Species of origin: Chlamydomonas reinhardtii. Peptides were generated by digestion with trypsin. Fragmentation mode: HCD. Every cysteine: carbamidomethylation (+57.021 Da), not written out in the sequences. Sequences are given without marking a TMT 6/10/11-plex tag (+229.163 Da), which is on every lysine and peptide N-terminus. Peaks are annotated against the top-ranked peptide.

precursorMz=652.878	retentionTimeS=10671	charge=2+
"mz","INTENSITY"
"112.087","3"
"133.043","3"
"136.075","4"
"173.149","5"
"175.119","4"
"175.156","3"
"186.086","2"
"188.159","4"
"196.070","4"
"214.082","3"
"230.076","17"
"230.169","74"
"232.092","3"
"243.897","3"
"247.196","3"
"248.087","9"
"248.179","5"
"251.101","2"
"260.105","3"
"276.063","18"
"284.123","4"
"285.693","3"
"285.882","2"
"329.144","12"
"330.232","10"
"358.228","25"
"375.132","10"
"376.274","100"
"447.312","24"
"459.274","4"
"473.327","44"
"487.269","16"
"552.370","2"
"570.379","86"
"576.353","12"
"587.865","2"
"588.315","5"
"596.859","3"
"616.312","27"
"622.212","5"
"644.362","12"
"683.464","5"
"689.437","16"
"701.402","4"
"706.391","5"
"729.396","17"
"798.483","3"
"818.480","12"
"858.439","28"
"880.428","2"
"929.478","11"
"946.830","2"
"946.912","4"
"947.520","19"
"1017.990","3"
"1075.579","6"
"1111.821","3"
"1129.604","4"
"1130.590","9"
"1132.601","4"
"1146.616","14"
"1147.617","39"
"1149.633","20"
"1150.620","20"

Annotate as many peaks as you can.
intact tag (230.169) | a1 (330.232) | b1 (358.228) | y1 (376.274) | y2 (447.312) | a2 (459.274) | b2 (487.269) | y3 (576.353) | a3 (588.315) | b3 (616.312) | parent-NH3++ (644.362) | y4 (689.437) | a4 (701.402) | b4 (729.396) | y5 (818.480) | b5 (858.439) | b6 (929.478) | y6 (947.520)

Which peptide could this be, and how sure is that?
{"QEELEAK": "confident"}